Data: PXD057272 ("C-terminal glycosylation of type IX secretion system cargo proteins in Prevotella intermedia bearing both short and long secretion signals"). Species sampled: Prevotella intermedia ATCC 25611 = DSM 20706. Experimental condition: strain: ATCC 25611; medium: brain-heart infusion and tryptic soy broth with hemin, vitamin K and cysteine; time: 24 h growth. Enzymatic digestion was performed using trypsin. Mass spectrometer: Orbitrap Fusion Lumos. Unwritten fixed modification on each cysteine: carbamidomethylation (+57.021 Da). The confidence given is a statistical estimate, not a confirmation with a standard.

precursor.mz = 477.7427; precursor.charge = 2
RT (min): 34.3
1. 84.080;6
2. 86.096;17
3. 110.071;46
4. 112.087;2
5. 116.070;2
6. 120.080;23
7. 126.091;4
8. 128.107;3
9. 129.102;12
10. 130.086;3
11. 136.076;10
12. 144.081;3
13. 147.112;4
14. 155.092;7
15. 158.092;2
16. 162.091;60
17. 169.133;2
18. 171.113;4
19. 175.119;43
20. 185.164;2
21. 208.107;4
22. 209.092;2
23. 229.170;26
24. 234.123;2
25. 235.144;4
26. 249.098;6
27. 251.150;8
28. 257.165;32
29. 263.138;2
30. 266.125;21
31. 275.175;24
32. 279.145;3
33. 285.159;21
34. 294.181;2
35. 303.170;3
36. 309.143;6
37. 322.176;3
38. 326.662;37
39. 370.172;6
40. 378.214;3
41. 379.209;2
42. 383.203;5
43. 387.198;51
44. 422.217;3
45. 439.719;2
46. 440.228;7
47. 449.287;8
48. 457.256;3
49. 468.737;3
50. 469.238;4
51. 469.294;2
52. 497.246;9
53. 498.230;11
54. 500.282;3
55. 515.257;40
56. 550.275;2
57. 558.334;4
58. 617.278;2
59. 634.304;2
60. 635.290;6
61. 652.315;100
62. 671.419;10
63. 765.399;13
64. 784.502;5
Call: [Acetyl]-FLHQPDR
Match probability: 85%
Not ruled out: none found
Modified residues: acetylation on the N-terminus; Elemental formula: C43H63N13O12; Monoisotopic mass: 953.4719 Da; Precursor mass error: -1.1 ppm; Matched intensity: 74%; Source protein: Small ribosomal subunit protein uS4 (rpsD, A0A0H5BM77); Protein's organism: Prevotella intermedia; Observed mass: 953.471 Da
Peaks accounted for:
* 175.119 = y1
* 387.198 = y3
* 515.257 = y4
* 652.315 = y5
* 326.662 = y5++
* 765.399 = y6
* 383.203 = y6++
* 303.170 = b2
* 440.228 = b3
* 158.092 = y1-NH3
* 370.172 = y3-NH3
* 497.246 = y4-H2O
* 498.230 = y4-NH3
* 634.304 = y5-H2O
* 635.290 = y5-NH3
* 285.159 = b2-H2O
* 422.217 = b3-H2O
* 550.275 = b4-H2O
* 162.091 = a1
* 275.175 = a2
* 468.737 = precursor-H2O++
* 251.150 = int(LH)
* 266.125 = int(HQ)
* 379.209 = int(LHQ)
* 86.096 = immonium L/I
* 110.071 = immonium H
* 112.087 = immonium R-NH3
* 120.080 = immonium F